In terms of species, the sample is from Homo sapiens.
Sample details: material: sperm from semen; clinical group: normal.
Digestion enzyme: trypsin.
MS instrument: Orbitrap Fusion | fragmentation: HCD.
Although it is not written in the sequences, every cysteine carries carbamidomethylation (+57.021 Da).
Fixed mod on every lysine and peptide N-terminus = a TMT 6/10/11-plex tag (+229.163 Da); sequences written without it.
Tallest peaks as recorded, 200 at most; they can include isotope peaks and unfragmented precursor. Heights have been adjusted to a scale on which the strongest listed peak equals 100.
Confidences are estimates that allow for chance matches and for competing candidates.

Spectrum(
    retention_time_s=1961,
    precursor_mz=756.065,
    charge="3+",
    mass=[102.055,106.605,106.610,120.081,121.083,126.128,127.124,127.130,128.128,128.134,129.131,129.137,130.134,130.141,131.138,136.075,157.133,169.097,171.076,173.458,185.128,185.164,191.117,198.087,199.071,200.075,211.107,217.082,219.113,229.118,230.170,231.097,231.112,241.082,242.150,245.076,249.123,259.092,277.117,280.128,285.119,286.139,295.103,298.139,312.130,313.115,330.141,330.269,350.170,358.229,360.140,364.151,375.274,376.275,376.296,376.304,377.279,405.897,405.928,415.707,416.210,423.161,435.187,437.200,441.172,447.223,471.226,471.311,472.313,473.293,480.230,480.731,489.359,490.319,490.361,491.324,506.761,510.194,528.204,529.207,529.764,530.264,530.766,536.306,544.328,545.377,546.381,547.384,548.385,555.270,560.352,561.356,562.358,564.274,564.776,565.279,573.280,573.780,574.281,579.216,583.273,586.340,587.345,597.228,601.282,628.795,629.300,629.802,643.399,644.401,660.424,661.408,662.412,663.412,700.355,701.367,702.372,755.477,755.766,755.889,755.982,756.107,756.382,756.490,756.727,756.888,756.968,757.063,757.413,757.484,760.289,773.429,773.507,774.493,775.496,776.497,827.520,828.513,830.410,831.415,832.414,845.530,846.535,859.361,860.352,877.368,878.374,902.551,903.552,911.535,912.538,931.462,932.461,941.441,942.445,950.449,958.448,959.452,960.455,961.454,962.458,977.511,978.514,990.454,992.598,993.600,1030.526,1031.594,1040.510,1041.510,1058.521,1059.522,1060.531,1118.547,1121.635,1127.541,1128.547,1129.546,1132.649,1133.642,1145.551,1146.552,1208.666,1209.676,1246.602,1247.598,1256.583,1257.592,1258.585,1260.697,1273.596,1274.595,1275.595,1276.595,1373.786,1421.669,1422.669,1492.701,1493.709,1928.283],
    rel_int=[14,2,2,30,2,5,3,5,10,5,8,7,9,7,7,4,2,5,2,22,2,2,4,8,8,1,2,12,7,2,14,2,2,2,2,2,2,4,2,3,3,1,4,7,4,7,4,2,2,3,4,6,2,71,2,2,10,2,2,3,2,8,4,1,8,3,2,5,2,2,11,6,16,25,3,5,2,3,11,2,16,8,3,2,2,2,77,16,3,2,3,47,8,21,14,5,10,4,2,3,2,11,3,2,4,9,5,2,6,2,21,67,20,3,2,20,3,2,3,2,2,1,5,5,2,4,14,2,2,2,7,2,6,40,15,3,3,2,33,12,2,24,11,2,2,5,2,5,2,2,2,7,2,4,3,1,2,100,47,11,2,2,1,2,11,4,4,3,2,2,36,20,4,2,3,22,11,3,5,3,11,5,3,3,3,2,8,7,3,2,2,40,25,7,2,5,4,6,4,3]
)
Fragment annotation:
imm E: 102.055
imm F: 120.081
imm F 13C: 121.083
tag reporter: 126.128
tag reporter: 127.124
tag reporter: 127.130
tag reporter: 128.128
tag reporter: 128.134
tag reporter: 129.131
tag reporter: 129.137
tag reporter: 130.134
tag reporter: 130.141
tag reporter: 131.138
internal AL-CO: 157.133
internal AL: 185.128
internal FA-CO: 191.117
internal SE-H2O: 199.071
internal SE-H2O 13C: 200.075
internal SE: 217.082
internal FA: 219.113
internal LD: 229.118
whole tag: 230.170
internal EE-CO: 231.097
internal EE-H2O: 241.082
internal DE: 245.076
internal EF-CO: 249.123
internal EE: 259.092
internal EF: 277.117
internal LDG: 286.139
b1: 358.229
internal SEF: 364.151
y1: 376.275
y1 13C: 377.279
internal SEFA: 435.187
internal FALD: 447.223
b2: 471.311
b2 13C: 472.313
y2: 489.359
y2 13C: 490.361
y3: 546.381
y3 13C: 547.384
y3 13C2: 548.385
b3: 586.340
b3 13C: 587.345
y4-H2O: 643.399
y4-H2O 13C: 644.401
y4: 661.408
y4 13C: 662.412
y4 13C2: 663.412
b4: 701.367
b4 13C: 702.372
y5: 774.493
y5 13C: 775.496
y5 13C2: 776.497
y6-H2O: 827.520
b5: 830.410
b5 13C: 831.415
b5 13C2: 832.414
y6: 845.530
y6 13C: 846.535
a6: 931.462
a6 13C: 932.461
b6-H2O: 941.441
b6-H2O 13C: 942.445
b6: 959.452
b6 13C: 960.455
b6 13C2: 961.454
b6 13C3: 962.458
y7: 992.598
y7 13C: 993.600
a7: 1030.526
b7-H2O: 1040.510
b7-H2O 13C: 1041.510
b7: 1058.521
b7 13C: 1059.522
b7 13C2: 1060.531
y8: 1121.635
b8-H2O: 1127.541
b8-H2O 13C: 1128.547
b8-H2O 13C2: 1129.546
b8: 1145.551
b8 13C: 1146.552
y9: 1208.666
y9 13C: 1209.676
a9: 1246.602
a9 13C: 1247.598
b9-H2O: 1256.583
b9-H2O 13C: 1257.592
b9-H2O 13C2: 1258.585
b9: 1274.595
b9 13C: 1275.595
b9 13C2: 1276.595
b10: 1421.669
b10 13C: 1422.669
b11: 1492.701
b11 13C: 1493.709
Sequence: QLDDEEVSEFALDGLK (very high, 99%)
Mods: only the fixed ones | Share of listed intensity explained: 69% | Backbone bonds with an ion: 15 of 15 | Observed mass: 2265.173 Da | Order not shown by the fragments: none